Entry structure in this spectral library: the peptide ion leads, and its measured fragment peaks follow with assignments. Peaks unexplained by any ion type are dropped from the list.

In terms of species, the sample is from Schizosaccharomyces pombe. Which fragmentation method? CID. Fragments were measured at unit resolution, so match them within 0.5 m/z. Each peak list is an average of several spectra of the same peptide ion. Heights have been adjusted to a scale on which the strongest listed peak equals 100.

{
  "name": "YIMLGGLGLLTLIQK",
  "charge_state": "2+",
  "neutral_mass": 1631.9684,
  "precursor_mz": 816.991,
  "mzs": [388.10,501.40,602.40,635.40,678.90,715.20,748.20,807.90,885.60,886.70,900.40,918.40,998.50,1031.60,1112.80,1113.80,1132.60,1133.60,1225.60,1245.50],
  "intensities": [40.5,77.3,89.3,20.2,67.8,41.7,97.6,67.8,100.0,30.9,27.4,85.7,50.0,19.0,94.0,33.3,48.8,21.4,20.2,23.8],
  "ion": ["y3","y4","y5","b6","y13^2+","y6","b7","precursor-H2O^2+","y8","y8 M+1","b9-H2O","b9","y9","b10","y11","y11 M+1","b11","b11 M+1","y12","b12"]
}
Confidence: secure, 99%

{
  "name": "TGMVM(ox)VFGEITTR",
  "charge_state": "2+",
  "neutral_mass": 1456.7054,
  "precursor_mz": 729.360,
  "mzs": [377.20,490.40,518.20,536.30,584.80,602.40,617.30,619.40,620.40,635.20,636.30,650.40,676.30,764.20,782.30,821.40,823.50,824.50,839.40,922.50,923.60,968.30,1069.50,1070.50,1081.60,1082.50,1168.40,1169.40],
  "intensities": [14.8,19.7,10.0,6.5,9.3,7.6,9.1,12.5,5.6,17.4,6.8,6.7,74.9,15.4,15.6,9.2,100.0,30.7,6.8,52.0,17.1,6.9,55.6,19.5,12.6,8.6,10.7,6.3],
  "ion": ["y3","y4","b5-H2O","b5","y10^2+","y5-NH3","b6-H2O","y5","y5 M+1","b6","b6 M+1","y11^2+","y6","b7-H2O","b7","b8-H2O","y7","y7 M+1","b8","y8","y8 M+1","b9","y9","y9 M+1","b10","b10 M+1","y10","y10 M+1"]
}
Confidence: secure, 99%

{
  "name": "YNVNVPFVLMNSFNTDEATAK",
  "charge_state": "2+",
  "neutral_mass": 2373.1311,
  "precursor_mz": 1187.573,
  "mzs": [491.10,573.10,590.20,591.20,735.20,817.10,834.30,849.20,933.30,934.20,996.40,1029.30,1046.30,1047.30,1083.30,1084.40,1291.40,1328.60,1329.50,1424.50,1441.40,1442.40,1540.50,1541.50,1766.80,1767.50,1768.70,1784.60,1785.60],
  "intensities": [2.2,10.5,15.2,3.3,2.1,2.3,3.4,3.4,9.4,3.9,4.5,3.9,8.5,2.8,8.3,2.3,3.1,17.7,8.3,3.0,22.9,13.7,6.4,3.0,2.9,8.4,4.2,100.0,68.4],
  "ion": ["b4","b5-NH3","b5","b5 M+1","y7","b7-NH3","b7","y8","b8","b8 M+1","y9","b9-NH3","b9","b9 M+1","y10","y10 M+1","b11","y12","y12 M+1","y13-NH3","y13","y13 M+1","y14","y14 M+1","y16-H2O","y16-NH3","y16-NH3 M+1","y16","y16 M+1"]
}
Confidence: secure, 99%

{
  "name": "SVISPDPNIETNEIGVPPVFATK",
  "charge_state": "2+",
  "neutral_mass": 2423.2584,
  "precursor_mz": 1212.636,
  "mzs": [741.50,742.60,759.50,760.50,858.50,913.60,915.60,916.60,923.50,1019.70,1028.60,1063.30,1119.70,1153.60,1396.60,1491.70,1492.70,1501.70,1502.80,1509.70,1510.80,1647.80,1648.70,1665.70,1666.80,1825.90,1827.10,1959.10,1960.10],
  "intensities": [9.3,2.4,100.0,21.9,2.2,4.2,14.0,3.7,2.3,18.6,4.6,23.1,5.2,1.4,1.8,2.2,2.6,5.8,2.8,5.2,2.4,20.0,20.1,50.8,25.8,10.6,6.9,3.8,3.4],
  "ion": ["y7-H2O","y7-H2O M+1","y7","y7 M+1","y8","y17^2+","y9","y9 M+1","b9","y19^2+","y10","y20^2+","y21^2+","b11","b13","b14-H2O","b14-NH3","y14","y14 M+1","b14","b14 M+1","b16-H2O","b16-H2O M+1","b16","b16 M+1","y17","y17 M+1","b19","b19 M+1"]
}
Confidence: secure, 99%